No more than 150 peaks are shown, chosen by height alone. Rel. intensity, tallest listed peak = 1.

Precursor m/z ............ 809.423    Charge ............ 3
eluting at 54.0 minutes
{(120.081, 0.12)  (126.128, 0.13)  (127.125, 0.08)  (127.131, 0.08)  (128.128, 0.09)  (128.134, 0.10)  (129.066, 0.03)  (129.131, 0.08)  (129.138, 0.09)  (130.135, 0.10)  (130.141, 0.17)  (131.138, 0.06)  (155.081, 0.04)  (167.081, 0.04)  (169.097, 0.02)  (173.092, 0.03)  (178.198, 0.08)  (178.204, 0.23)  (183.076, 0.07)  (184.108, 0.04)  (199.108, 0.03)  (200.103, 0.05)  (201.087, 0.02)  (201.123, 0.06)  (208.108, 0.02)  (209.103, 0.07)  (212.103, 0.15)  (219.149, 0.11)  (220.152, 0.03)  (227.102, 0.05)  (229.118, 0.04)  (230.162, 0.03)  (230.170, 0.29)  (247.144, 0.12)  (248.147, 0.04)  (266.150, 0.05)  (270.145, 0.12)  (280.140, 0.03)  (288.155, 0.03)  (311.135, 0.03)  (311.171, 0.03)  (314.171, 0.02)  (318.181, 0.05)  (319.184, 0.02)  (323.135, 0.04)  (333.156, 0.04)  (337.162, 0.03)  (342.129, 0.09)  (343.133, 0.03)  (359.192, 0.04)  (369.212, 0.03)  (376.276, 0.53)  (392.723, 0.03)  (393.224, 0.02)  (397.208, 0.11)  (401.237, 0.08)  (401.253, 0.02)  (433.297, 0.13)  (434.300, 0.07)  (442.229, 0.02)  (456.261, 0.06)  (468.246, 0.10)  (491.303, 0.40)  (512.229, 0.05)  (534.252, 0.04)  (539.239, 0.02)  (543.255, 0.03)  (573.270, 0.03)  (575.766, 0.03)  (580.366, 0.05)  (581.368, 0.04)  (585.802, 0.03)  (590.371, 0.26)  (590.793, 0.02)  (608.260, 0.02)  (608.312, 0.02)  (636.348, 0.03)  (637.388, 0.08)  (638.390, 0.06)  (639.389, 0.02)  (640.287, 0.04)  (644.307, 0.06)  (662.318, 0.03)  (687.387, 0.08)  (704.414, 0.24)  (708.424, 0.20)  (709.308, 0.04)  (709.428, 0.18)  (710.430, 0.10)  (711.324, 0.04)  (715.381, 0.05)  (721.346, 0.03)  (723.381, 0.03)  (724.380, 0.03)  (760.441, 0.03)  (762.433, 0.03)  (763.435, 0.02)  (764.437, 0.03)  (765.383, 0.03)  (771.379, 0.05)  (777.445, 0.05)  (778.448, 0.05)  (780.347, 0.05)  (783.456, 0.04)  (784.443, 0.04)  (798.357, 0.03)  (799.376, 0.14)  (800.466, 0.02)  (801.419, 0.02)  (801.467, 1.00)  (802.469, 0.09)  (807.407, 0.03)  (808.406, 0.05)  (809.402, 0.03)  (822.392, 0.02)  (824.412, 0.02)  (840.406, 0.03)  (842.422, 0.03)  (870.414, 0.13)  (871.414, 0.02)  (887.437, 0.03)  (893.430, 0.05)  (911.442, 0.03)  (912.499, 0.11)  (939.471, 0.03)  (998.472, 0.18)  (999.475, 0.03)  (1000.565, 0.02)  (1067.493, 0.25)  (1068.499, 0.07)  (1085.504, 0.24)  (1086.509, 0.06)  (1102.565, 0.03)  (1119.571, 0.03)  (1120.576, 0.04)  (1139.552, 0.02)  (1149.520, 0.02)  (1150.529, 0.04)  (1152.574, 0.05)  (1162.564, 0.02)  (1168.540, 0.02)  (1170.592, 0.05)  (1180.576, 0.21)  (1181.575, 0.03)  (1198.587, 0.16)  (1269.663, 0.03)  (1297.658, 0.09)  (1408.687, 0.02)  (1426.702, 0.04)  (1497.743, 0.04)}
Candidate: SSLATMAHAQSLVEAQPNVDK(tmt) (0.99)
Mods: a TMT 6/10/11-plex tag on K21
Elemental formula: C100[13C]4H173N28[15N]O35S
Monoisotopic mass: 2425.2474 Da
Bonds covered: 16 of 20
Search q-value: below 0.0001
Species: Mus musculus
Measured neutral mass: 2425.247 Da
Residues whose order the peaks leave open: S1-L3, T5-A7
Annotated peaks:
- reporter ion, 126.128
- reporter ion, 127.125
- reporter ion, 127.131
- reporter ion, 128.128
- reporter ion, 128.134
- reporter ion, 129.131
- reporter ion, 129.138
- reporter ion, 130.135
- reporter ion, 130.141
- reporter ion, 131.138
- int AT-H2O, 155.081
- int AT, 173.092
- int EA-H2O, 183.076
- int PN-CO, 184.108
- int AQ, 200.103
- int EA, 201.087
- int SL, 201.123
- int AH, 209.103
- int PN, 212.103
- int VE, 229.118
- tag ion, 230.170
- b3-H2O, 270.145
- int AHA, 280.140
- b3, 288.155
- int PNV, 311.171
- int HAQ, 337.162
- b4, 359.192
- y1, 376.276
- y5-NH3++, 392.723
- y5-NH3++ iso1, 393.224
- y5++, 401.237
- b5-H2O, 442.229
- y6-H2O++, 456.261
- y2, 491.303
- b11-H2O++, 534.252
- b11++, 543.255
- b6-H2O, 573.270
- y3, 590.371
- b12-H2O++, 590.793
- b7-H2O, 644.307
- b7, 662.318
- y4-NH3, 687.387
- y4, 704.414
- a8, 771.379
- y5-H2O, 783.456
- y5-NH3, 784.443
- b8, 799.376
- y5, 801.467
- y5 iso1, 802.469
- a9, 842.422
- b9, 870.414
- b9 iso1, 871.414
- y6-NH3, 912.499
- b10, 998.472
- b10 iso1, 999.475
- y7, 1000.565
- b11-H2O, 1067.493
- b11-H2O iso1, 1068.499
- b11, 1085.504
- b11 iso1, 1086.509
- a12, 1170.592
- b12-H2O, 1180.576
- b12-H2O iso1, 1181.575
- b12, 1198.587
- a13, 1269.663
- b13, 1297.658
- b14-H2O, 1408.687
- b14, 1426.702
- b15, 1497.743

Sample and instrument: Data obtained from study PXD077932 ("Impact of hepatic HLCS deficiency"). Sample: Mus musculus. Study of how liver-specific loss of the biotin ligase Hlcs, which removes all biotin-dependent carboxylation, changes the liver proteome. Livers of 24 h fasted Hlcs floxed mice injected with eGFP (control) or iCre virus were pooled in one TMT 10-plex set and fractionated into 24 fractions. Conditions of this sample: run type: fraction series; material: liver; genotype: Hlcs floxed; time: 24 h fasted; tmt mix: eGFP-injected control and iCre-injected Hlcs liver knockout; fraction: 16. The proteins were cleaved with trypsin. Acquired on Orbitrap Fusion Lumos with HCD.